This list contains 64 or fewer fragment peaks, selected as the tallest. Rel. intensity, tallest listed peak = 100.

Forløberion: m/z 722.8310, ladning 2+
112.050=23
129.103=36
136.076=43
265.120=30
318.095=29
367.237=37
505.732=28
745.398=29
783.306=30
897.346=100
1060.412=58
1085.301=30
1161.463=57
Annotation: {"129.103": "y1-H2O+", "136.076": "Imm-Y", "265.120": "int(TY)", "367.237": "b4-H2O+", "745.398": "b7-H2O+", "783.306": "y6+", "897.346": "y7+", "1060.412": "y8+", "1161.463": "y9+"}
ID: LGLTYNTTC[Carbamidomethyl]C[Carbamidomethyl]NK, probability 90%
PTMs: carbamidomethylation on C9 and carbamidomethylation on C10
Chemical formula: C59H97N17O21S2
Calculated monoisotopic mass: 1443.6486 Da
Mass error: -0.8 ppm
Intensity explained: 79%
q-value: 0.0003
Protein match: Lymphocyte antigen 6 complex locus protein G6c (LY6G6C, O95867)
Location: 83-94
Residues whose order the peaks leave open: L1-L3, T7-K12

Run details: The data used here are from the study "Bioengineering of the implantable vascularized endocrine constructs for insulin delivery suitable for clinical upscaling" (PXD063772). The biological material was derived from Homo sapiens. Proteins were digested with trypsin. Note that the instrument was Q Exactive.